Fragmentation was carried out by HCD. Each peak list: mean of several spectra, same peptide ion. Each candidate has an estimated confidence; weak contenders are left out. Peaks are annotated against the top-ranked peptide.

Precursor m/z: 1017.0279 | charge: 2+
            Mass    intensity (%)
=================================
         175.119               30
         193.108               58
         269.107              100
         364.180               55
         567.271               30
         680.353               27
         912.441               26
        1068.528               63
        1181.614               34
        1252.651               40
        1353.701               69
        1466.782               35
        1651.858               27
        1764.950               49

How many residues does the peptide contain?
The peptide is 19 residues long.

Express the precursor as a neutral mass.
By the relation M = (m/z − 1.00728) × 2, M is 2032.041 Da.

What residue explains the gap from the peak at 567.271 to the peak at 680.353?
Delta = 113.082; match: leucine or isoleucine (L/I) (residue mass 113.084).

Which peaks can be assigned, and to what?
y1 175.12, b2 269.11, b3-H2O 364.18, b5 567.27, b6 680.35, y8 912.44, y10 1068.53, y11 1181.61, y12 1252.65, y13 1353.70, y14 1466.78, y16 1651.86, y17 1764.95

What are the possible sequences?
HMLNALTALGVSYTLSADR
Confidence: confident